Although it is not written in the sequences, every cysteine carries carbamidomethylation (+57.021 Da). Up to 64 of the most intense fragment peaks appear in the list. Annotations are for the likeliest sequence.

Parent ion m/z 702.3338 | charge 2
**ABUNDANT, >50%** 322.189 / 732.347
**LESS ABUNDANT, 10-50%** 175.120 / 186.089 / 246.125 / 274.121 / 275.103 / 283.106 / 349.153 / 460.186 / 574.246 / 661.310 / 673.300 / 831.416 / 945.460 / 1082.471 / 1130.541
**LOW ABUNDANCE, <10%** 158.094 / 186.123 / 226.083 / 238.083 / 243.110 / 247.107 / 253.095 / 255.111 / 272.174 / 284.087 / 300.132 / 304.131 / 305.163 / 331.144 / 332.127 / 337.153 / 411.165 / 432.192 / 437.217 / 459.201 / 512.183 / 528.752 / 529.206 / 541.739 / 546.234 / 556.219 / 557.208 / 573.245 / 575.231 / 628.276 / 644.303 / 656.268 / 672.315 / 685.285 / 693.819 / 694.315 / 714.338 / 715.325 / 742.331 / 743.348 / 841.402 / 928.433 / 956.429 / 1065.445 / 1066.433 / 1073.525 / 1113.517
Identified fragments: nothing assigned
Sequences that fit: not identified
Precursor neutral mass: 1402.653 Da

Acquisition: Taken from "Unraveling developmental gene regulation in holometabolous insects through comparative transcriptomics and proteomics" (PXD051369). The sample analysed here came from Bombyx mori. Conditions of this sample: material: whole animal; time: egg, freshly laid (white); stage: egg. The digesting enzyme was trypsin. Spectra from Orbitrap Exploris 480, fragmentation method HCD.